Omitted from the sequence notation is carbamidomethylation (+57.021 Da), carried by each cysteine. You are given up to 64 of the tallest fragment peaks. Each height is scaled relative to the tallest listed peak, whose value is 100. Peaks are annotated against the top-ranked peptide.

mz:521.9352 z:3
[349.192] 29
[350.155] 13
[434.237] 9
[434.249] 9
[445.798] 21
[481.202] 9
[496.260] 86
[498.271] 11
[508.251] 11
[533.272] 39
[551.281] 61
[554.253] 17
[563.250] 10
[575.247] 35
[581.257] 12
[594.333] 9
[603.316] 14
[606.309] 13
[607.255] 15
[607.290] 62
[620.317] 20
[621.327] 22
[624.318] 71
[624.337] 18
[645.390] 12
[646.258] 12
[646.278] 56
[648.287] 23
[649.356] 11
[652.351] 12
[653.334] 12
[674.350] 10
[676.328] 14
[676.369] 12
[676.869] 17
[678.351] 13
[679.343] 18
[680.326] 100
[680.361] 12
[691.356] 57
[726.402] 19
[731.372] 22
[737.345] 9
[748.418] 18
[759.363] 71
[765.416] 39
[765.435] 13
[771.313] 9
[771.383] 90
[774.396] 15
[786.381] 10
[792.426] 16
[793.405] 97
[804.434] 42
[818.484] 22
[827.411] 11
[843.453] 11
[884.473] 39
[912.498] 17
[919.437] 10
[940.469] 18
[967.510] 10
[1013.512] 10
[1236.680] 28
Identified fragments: 349.192 y3, 350.155 int FMA, 496.260 y4, 533.272 b5-H2O, 551.281 b5, 607.290 y5-NH3, 624.318 y5, 678.351 y11++, 680.326 b6, 765.416 a7, 771.383 y6, 793.405 b7, 884.473 y7, 940.469 b8, 1013.512 y8
Putative peptide: [Gln->pyro-Glu]-QPDKVELFQFMAK (confidence 0.99)
PTMs: cyclisation to pyroglutamate on the N-terminus
Elemental formula: C73H110N16O20S
Calculated mass: 1562.7803 Da
Explained intensity: 46%
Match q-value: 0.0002
Observed mass: 1562.784 Da
Order not fixed by the main ion series: Q1-P2, D3-V5, M11-K13

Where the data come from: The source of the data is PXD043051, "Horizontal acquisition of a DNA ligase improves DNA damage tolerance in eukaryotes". This sample is of Adineta vaga origin. Experimental condition: material: whole animal soluble protein extract. Protease used: trypsin. Measured on timsTOF Pro.